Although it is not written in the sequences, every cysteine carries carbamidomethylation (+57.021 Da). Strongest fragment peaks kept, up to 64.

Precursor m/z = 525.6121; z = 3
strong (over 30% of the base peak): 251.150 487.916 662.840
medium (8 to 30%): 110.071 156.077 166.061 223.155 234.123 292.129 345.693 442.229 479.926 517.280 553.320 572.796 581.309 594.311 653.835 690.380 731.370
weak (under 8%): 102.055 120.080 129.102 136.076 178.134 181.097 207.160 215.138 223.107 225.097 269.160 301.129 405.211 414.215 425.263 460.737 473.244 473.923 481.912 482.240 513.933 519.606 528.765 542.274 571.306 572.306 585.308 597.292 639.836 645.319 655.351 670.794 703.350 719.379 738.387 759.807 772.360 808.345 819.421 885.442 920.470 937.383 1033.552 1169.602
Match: LHYQLTEHQRIH - firm
Calculated monoisotopic mass: 1573.8114 Da; Share of listed intensity explained: 79%; Observed mass: 1573.814 Da; Cleavage: one end was not made by the enzyme; Order taken from the database: none
Peak labels:
imm(E): 102.055
imm(H): 110.071
imm(Y): 136.076
y(1): 156.077
internal-LT: 215.138
a(2): 223.155
b(2): 251.150
y(2): 269.160
internal-YQ: 292.129
internal-HY: 301.129
y(5)++: 345.693
internal-YQL: 405.211
b(3): 414.215
y(3): 425.263
y(10)+++: 442.229
y(7)++: 460.737
y(11)+++: 487.916
y(8)++: 517.280
prec-H2O+++: 519.606
b(4): 542.274
y(4): 553.320
y(9)-H2O++: 572.306
y(9)-NH3++: 572.796
y(9)++: 581.309
b(10)-NH3++: 645.319
b(10)++: 653.835
b(5): 655.351
y(10)++: 662.840
y(5): 690.380
y(11)++: 731.370
b(6)-H2O: 738.387
y(6): 819.421
b(7): 885.442
y(7): 920.470
y(8): 1033.552

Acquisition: Experimental condition: run type: standard; material: synthetic tryptic peptide pool. Instrument used: Orbitrap Fusion ETD. Fragmentation used: HCD. The sample consists of synthetic peptides.